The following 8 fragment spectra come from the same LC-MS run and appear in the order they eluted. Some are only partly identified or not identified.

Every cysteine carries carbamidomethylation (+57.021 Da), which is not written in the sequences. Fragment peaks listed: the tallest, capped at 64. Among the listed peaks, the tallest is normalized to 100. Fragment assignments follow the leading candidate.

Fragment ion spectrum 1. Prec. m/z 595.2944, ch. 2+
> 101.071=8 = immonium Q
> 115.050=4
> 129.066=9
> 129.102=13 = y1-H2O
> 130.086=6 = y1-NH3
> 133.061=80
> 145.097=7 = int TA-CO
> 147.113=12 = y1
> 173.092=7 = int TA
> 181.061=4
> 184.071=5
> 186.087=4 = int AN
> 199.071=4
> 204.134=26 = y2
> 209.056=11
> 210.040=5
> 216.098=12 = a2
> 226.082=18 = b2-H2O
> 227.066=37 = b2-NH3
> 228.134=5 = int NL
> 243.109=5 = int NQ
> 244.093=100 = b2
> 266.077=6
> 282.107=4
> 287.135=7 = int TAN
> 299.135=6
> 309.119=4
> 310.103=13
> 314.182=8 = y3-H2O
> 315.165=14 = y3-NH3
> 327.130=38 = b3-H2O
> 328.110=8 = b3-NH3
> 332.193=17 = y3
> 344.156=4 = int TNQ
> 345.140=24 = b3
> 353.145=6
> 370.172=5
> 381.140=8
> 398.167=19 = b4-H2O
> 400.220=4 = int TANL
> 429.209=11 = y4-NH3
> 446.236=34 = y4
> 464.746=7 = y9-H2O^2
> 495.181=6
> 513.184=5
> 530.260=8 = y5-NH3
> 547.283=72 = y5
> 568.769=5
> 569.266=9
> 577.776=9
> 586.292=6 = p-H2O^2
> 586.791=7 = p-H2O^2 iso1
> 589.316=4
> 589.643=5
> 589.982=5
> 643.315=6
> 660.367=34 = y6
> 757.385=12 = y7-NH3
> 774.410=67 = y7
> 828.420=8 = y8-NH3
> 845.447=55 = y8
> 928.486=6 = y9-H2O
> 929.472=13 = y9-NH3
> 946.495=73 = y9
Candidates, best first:
  DQTANLTNQGK 0.70
  N[+0.9840]QTANLTNQGK 0.20
Another sequence also explains some of the peaks.

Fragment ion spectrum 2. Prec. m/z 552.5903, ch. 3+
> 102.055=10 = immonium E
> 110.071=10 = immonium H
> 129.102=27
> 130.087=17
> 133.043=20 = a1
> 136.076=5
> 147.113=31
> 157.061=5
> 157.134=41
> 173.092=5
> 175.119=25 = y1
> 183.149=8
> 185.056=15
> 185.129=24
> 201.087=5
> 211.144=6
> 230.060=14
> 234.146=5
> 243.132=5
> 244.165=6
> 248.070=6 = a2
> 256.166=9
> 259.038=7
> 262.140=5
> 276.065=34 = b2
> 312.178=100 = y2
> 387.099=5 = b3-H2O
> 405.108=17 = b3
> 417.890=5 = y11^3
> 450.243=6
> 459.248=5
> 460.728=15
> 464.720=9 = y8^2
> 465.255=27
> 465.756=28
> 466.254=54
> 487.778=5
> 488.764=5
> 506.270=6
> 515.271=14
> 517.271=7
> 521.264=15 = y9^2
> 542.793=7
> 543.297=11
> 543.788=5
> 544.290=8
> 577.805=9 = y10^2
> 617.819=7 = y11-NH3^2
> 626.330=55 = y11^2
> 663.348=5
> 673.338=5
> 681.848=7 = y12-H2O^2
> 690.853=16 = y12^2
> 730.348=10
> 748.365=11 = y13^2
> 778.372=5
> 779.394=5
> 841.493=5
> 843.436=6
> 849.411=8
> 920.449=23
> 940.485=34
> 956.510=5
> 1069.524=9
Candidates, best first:
  CDEPILSNRSGDHR 0.99
Calculated monoisotopic mass: 1654.7482 Da
Share of listed intensity explained: 39%
Cleavages seen: 8 of 13

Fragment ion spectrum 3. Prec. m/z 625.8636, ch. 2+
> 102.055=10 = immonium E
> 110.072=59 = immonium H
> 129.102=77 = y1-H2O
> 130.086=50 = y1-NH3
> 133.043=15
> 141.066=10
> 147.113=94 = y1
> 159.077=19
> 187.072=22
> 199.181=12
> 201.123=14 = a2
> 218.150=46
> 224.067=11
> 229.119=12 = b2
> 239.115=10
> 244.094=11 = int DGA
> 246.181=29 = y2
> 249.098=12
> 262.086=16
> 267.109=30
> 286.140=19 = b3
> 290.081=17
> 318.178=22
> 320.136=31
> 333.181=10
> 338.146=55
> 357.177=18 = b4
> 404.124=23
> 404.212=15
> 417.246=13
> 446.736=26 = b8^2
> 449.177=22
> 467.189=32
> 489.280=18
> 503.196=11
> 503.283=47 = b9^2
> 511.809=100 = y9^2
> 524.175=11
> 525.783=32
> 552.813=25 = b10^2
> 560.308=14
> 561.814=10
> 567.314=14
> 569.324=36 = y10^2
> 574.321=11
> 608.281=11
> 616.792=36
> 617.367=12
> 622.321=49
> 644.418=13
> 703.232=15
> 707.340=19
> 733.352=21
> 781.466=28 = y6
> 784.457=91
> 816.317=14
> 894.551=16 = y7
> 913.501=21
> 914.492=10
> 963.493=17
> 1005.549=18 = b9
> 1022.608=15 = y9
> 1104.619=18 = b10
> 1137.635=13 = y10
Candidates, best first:
  IDGALHRELVK 0.99
Calculated monoisotopic mass: 1249.7143 Da
Share of listed intensity explained: 45%
Cleavages seen: 8 of 10
Probable second peptide in the scan: CENVQPSGSFK, charge 2, m/z 626.79; its peaks: b2 290.081, b3 404.124, b4 503.196, y6 622.321, y9 963.493

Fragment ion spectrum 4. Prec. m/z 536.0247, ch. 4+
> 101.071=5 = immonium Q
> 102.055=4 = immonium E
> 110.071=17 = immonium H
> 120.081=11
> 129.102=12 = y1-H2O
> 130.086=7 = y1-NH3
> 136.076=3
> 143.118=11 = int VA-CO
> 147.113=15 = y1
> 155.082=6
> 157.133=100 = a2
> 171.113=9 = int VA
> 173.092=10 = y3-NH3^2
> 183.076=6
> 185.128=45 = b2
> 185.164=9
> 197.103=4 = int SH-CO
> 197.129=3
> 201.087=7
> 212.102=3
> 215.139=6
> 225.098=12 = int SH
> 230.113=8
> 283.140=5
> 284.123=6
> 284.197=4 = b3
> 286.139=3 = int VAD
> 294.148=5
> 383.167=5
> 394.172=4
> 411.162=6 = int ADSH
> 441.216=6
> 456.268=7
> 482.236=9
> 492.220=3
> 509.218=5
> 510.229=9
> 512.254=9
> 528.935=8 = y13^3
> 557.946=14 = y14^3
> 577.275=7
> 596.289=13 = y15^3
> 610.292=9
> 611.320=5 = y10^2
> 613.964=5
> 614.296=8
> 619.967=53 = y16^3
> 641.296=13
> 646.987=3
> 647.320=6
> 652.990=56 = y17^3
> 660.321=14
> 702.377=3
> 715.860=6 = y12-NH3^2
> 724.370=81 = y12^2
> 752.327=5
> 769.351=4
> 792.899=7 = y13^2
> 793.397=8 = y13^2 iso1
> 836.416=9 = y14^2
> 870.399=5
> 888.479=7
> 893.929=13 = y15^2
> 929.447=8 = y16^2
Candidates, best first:
  ALVADSHPESERISMRQSK 0.90
Calculated monoisotopic mass: 2140.0695 Da
Share of listed intensity explained: 71%
Cleavages seen: 8 of 18

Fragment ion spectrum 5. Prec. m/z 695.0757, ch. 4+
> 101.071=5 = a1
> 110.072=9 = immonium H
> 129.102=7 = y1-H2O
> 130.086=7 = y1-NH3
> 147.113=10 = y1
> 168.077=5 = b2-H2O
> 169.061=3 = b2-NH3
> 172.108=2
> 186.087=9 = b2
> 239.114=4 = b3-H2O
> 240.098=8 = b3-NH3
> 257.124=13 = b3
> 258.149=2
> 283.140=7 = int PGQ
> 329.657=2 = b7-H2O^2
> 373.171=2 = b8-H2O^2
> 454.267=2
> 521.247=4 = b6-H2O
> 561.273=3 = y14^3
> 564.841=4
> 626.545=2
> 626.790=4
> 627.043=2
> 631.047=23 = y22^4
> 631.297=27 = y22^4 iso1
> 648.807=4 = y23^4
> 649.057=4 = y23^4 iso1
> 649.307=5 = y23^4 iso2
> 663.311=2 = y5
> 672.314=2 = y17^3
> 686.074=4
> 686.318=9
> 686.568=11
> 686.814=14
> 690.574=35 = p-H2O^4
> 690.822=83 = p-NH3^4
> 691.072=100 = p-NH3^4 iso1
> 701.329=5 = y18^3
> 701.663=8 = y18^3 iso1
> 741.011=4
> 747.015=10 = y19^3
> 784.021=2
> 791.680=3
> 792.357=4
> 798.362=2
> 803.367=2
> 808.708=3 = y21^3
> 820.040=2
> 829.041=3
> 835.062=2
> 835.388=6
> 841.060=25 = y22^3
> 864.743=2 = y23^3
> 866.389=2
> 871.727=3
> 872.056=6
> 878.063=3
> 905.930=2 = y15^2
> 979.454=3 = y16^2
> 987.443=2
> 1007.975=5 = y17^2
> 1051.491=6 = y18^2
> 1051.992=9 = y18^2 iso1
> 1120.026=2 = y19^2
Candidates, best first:
  QGAPGQHSGFEYSRSGNPTRNCLEK 0.90
Calculated monoisotopic mass: 2776.2736 Da
Share of listed intensity explained: 82%
Cleavages seen: 11 of 24

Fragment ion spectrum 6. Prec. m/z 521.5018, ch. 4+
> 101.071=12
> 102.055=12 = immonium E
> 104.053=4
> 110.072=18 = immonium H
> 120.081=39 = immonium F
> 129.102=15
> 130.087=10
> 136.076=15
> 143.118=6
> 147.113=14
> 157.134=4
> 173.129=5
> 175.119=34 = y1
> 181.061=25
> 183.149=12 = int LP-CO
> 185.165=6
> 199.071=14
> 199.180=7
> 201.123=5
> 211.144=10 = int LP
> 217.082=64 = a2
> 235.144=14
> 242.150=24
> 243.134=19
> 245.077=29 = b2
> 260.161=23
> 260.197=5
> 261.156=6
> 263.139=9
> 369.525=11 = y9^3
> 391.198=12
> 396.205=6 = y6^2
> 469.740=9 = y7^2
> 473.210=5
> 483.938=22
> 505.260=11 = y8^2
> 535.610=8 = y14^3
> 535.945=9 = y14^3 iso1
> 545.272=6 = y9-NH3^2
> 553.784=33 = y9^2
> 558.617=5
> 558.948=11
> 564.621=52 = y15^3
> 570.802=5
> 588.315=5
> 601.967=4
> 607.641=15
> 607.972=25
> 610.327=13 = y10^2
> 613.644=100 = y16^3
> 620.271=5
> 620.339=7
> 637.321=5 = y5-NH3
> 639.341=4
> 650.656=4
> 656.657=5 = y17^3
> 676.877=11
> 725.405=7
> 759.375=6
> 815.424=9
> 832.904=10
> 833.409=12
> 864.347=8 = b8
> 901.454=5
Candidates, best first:
  DEFSGRGDLPAFHAHRDR 0.99
Calculated monoisotopic mass: 2081.9780 Da
Share of listed intensity explained: 53%
Cleavages seen: 10 of 17

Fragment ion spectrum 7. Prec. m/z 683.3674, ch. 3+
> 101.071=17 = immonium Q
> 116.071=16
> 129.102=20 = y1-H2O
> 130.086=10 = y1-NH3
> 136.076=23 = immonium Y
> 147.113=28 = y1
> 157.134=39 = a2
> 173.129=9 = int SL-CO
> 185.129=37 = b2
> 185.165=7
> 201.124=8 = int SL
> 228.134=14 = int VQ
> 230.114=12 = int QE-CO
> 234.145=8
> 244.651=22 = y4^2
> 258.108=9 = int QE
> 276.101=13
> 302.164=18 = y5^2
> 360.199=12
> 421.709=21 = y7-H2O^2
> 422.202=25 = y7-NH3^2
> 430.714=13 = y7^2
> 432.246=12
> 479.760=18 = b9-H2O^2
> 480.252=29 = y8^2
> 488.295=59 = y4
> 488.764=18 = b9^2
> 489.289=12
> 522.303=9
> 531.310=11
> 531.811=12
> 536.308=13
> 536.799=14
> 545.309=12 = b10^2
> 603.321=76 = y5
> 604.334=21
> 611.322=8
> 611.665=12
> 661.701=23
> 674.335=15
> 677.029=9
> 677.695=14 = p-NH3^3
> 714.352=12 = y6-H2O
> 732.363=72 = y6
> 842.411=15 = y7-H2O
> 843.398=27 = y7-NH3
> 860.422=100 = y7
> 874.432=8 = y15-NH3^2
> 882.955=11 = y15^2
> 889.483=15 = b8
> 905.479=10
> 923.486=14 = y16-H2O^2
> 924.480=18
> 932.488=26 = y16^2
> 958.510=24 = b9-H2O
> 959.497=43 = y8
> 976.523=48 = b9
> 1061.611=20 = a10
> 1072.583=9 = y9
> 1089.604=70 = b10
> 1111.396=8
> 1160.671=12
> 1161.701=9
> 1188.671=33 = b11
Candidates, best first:
  ALVQRTGYSLVQEN[+0.9840]GQRK 0.99
Calculated monoisotopic mass: 2047.0811 Da
Share of listed intensity explained: 80%
Cleavages seen: 10 of 17

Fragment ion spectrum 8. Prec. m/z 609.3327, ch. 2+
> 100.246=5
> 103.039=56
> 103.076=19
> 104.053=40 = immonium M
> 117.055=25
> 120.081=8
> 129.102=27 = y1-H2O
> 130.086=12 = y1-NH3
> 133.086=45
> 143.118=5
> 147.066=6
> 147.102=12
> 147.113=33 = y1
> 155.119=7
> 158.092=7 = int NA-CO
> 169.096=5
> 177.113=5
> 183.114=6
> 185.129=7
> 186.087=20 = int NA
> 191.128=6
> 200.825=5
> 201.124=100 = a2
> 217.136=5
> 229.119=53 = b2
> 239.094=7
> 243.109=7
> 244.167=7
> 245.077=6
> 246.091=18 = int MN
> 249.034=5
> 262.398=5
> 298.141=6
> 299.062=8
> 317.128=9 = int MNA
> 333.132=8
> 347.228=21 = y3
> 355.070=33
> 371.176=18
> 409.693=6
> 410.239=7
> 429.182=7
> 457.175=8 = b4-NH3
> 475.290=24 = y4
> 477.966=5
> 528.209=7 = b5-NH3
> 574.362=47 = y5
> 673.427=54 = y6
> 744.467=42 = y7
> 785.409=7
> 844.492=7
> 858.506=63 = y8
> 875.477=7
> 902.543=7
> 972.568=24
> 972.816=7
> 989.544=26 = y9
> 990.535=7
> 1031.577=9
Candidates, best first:
  N[+0.9840]LMNAVVQTVK 0.99
Calculated monoisotopic mass: 1216.6486 Da
Share of listed intensity explained: 58%
Cleavages seen: 8 of 10

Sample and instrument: Sample source (organism): Homo sapiens. Recorded for this sample: method: Q Exactive, LC-MS/MS. The peptides come from proteins digested with trypsin. The experiment used HCD for fragmentation.